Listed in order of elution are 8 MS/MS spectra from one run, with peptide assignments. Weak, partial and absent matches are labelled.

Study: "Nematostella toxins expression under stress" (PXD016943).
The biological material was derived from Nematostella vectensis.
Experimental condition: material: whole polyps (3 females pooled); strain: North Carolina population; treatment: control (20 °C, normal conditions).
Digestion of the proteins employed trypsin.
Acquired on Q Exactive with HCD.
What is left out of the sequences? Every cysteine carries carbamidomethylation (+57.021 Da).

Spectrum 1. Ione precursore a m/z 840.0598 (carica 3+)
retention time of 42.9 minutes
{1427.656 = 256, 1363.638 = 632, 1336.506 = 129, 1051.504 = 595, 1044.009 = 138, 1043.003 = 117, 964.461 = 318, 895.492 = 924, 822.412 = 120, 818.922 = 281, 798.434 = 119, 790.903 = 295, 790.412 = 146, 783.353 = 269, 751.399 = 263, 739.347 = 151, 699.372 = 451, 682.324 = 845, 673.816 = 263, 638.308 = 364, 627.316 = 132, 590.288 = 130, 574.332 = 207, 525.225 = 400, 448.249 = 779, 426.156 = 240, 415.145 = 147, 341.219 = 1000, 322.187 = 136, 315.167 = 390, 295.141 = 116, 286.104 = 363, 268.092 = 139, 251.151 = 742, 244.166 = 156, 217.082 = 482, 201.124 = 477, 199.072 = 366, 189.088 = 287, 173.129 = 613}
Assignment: DTSEGTQTETKDEAEPVTEQPPK as its M+1 isotope - 85%
Elemental formula: C103H165N27O46; Bond coverage: 7 of 22
Fragment assignments:
244.166  y2
341.219  y3
699.372  y6
798.434  y7
895.492  y8
448.249  y8^2
1043.003  y19^2
217.082  b2
199.072  b2-H2O
286.104  b3-H2O
415.145  b4-H2O
189.088  a2

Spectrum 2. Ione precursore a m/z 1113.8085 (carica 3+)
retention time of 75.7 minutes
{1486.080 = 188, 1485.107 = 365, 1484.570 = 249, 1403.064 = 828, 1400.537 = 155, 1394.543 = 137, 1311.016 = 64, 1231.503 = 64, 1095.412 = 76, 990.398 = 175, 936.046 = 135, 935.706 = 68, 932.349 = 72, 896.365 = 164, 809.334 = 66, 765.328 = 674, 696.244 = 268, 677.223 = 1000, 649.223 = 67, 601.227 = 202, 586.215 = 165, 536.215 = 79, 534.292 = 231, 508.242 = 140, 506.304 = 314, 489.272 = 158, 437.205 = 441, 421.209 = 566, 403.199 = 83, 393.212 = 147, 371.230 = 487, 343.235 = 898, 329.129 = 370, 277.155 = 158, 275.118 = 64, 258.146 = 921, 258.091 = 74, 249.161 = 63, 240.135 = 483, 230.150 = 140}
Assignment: ISGIYPSCSITCNAGKNDSCEQSICNCDK as its M+1 isotope - 90%
Elemental formula: C131H212N40O52S5; Bond coverage: 9 of 28
Fragment assignments:
536.215  y4
696.244  y5
809.334  y6
896.365  y7
1400.537  y11
1311.016  y22^2
1403.064  y24^2
1484.570  y25^2
258.146  b3
371.230  b4
534.292  b5
1394.543  y24-NH3^2
240.135  b3-H2O
230.150  a3
343.235  a4
421.209  int(SGIY)

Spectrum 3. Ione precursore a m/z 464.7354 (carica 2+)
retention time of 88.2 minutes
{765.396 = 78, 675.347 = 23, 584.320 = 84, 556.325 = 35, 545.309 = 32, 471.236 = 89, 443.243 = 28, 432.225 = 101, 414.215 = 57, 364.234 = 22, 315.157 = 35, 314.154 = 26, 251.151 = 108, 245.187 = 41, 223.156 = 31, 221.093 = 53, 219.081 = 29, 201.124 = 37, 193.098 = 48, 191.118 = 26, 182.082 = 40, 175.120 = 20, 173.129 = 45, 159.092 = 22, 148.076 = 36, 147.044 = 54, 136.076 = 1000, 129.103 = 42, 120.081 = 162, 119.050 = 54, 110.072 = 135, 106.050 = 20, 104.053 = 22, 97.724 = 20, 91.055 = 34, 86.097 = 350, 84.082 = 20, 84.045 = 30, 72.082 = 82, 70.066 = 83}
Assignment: YGYIHLY - 70%
Fragment assignments:
182.082  y1
432.225  y3
545.309  y4
765.396  y6
221.093  b2
414.215  y3-H2O
193.098  a2
223.156  int(IH-CO)
251.151  int(IH)
364.234  int(IHL)
471.236  int(GYIH)
86.097  L/I immonium
110.072  H immonium
136.076  Y immonium

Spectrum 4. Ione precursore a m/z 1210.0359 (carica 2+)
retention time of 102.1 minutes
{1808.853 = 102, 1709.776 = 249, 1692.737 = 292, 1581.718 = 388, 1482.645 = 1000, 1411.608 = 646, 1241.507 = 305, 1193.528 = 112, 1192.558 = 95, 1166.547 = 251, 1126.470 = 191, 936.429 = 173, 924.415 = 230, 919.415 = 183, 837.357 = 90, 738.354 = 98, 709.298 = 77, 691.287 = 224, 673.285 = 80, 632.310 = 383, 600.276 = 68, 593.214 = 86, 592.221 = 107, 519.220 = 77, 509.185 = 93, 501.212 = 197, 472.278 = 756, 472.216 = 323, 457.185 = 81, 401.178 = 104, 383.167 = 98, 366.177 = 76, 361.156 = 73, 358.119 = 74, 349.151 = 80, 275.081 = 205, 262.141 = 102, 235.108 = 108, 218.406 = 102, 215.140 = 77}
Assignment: SFNCTVQVAGLDSDYECPIDK as its M+1 isotope - 90%
Elemental formula: C102H156N26O38S2; Bond coverage: 14 of 20
Fragment assignments:
262.141  y2
472.278  y4
632.310  y5
924.415  y7
1126.470  y9
1241.507  y10
1411.608  y12
1482.645  y13
1581.718  y14
1709.776  y15
1808.853  y16
235.108  b2
349.151  b3
509.185  b4
709.298  b6
837.357  b7
936.429  b8
1692.737  y15-NH3
592.221  b5-H2O
691.287  b6-H2O
275.081  int(NC)
361.156  int(CTV)

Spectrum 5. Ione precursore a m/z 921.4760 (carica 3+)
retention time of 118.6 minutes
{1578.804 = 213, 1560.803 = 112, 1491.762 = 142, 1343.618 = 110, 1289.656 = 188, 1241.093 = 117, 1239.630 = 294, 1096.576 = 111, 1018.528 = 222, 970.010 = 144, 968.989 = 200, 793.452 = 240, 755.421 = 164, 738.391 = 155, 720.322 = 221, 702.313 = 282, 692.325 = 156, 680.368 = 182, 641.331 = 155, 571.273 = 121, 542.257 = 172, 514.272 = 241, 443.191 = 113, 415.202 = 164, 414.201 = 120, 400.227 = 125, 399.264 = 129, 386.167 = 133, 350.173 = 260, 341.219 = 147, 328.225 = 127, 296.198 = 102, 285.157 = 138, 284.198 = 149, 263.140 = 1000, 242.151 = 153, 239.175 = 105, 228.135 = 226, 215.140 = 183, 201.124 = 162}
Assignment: ALVGGGDGVVGMSQQEQELIIEEFKK as its M+1 isotope - 90%
Elemental formula: C120H197N31O41S; Bond coverage: 7 of 25
Fragment assignments:
680.368  y5
793.452  y6
968.989  y16^2
1018.528  y17^2
1096.576  y19^2
1239.630  y23^2
284.198  b3
341.219  b4
386.167  int(QQE)

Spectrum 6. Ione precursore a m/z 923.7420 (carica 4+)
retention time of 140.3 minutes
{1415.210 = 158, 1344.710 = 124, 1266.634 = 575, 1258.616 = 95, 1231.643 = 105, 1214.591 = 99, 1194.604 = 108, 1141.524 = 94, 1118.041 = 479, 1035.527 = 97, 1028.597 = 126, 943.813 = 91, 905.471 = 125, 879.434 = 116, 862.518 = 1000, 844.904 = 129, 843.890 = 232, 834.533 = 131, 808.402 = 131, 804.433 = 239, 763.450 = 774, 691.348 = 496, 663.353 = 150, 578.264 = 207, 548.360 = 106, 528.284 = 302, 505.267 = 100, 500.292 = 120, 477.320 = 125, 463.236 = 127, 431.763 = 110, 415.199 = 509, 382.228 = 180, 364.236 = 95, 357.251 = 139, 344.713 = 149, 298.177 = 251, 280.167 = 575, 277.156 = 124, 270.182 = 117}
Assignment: HILIATGGVPSLPSIPGFEHGITSDGFFELEDLPK as its M+1 isotope - 90%
Elemental formula: C171H260N40O51; Bond coverage: 9 of 34
Fragment assignments:
357.251  y3
1194.604  y10
1118.041  y20^2
1266.634  y23^2
1415.210  y26^2
943.813  y26^3
364.236  b3
477.320  b4
548.360  b5
763.450  b8
382.228  b8^2
862.518  b9
431.763  b9^2
344.713  b7-H2O^2
1028.597  b11-H2O
280.167  int(PSL-H2O)
298.177  int(PSL)

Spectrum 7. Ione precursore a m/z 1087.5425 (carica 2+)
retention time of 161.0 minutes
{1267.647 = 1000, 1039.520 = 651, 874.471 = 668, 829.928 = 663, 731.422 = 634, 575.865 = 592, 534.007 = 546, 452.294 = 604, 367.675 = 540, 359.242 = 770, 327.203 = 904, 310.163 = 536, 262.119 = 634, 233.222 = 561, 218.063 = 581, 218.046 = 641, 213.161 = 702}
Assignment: IVNFGN(+0.98)NFLDMSSIFDALR - 50%; or IVNFGNN(+0.98)FLDMSSIFDALR - 15%
Fragment assignments (top candidate):
359.242  y3
1039.520  y9
1267.647  y11
213.161  b2
327.203  b3

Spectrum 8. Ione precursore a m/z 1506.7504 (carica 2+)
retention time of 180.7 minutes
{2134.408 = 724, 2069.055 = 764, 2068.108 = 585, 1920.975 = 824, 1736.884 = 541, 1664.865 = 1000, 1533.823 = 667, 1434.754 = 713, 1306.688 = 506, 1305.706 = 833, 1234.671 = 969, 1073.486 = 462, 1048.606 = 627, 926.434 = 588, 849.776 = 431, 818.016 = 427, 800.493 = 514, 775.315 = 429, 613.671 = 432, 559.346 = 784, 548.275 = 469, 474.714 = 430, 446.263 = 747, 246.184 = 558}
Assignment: GGQDLGDTSLFGQAMVEAGETFLQLAEVK as its M+1 isotope - 90%
Elemental formula: C131H207N33O46S; Bond coverage: 11 of 28
Fragment assignments:
246.184  y2
446.263  y4
559.346  y5
800.493  y7
1048.606  y9
1234.671  y11
1305.706  y12
1434.754  y13
1533.823  y14
1664.865  y15
1920.975  y18
926.434  b10-H2O
1073.486  b11-H2O